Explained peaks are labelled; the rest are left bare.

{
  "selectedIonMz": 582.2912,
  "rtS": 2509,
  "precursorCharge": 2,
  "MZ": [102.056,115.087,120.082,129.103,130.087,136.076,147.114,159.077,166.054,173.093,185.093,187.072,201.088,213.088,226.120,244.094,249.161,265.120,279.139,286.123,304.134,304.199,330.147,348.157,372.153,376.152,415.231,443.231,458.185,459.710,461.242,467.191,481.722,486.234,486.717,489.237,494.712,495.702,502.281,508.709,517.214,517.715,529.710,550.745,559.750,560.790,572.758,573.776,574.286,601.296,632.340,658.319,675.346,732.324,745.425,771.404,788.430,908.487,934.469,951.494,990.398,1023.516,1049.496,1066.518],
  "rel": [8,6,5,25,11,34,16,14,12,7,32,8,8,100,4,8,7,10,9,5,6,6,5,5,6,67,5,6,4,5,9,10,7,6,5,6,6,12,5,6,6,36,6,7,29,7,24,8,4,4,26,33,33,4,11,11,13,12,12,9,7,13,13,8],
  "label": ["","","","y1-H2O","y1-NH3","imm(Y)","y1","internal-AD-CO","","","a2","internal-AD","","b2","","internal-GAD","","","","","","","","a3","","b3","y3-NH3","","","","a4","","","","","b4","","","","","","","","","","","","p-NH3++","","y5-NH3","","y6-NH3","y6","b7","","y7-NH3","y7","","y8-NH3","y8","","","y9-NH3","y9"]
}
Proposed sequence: PDYLGADQ[Deamidated]RK
ID confidence: high
Mods: deamidation on Q8; Chemical formula: C50H78N14O18; Calculated monoisotopic mass: 1162.5619 Da; Mass error: +5.1 ppm; Share of listed intensity explained: 57%; Source protein: 26S proteasome regulatory subunit 7 (PSMC2, P35998); Organism: Homo sapiens

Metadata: The biological source of the sample is Homo sapiens. Recorded for this sample: material: saliva; clinical group: healthy. Proteolysis: trypsin. How were the ions fragmented? By HCD.